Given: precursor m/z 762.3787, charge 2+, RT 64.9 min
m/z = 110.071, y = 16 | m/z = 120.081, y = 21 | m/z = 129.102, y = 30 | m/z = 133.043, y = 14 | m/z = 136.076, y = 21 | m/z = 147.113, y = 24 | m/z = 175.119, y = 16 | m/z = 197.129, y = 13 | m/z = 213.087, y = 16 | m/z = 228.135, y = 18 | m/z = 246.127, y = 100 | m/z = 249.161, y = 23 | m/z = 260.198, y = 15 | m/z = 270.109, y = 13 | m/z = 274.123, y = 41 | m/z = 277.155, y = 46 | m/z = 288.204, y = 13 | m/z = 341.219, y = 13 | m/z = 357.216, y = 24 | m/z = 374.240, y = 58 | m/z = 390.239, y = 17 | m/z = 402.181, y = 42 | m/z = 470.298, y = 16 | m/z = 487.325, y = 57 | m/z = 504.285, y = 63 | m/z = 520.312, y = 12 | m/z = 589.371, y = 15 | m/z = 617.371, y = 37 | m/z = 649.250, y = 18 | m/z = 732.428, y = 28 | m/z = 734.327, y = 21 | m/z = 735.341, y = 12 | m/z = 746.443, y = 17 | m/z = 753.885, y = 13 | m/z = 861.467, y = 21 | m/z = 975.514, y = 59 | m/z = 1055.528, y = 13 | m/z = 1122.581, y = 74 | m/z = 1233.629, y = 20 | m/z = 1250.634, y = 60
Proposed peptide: C(cam)LQFNETLTELR
Match confidence: very strong, 99%
Modified residues: carbamidomethylation on C1
Share of listed intensity explained: 42%
From protein: Leiomodin-3 (Lmod3, E9QA62)
Location: 344-355
Order not shown by the fragments: C1-L2, T7-E10
What each peak is:
120.081  imm. F
133.043  a(1)
175.119  y(1)
246.127  a(2)
274.123  b(2)
288.204  y(2)
402.181  b(3)
732.428  y(6)
861.467  y(7)
975.514  y(8)
1122.581  y(9)
1250.634  y(10)

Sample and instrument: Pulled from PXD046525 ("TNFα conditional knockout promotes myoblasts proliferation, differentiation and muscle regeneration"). The biological source of the sample is Mus musculus. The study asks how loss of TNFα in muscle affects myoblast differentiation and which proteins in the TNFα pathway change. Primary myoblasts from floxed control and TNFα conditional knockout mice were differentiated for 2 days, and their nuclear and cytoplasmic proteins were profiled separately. Proteins were cut into peptides with trypsin. Instrument = Orbitrap Exploris 480; fragmentation = HCD.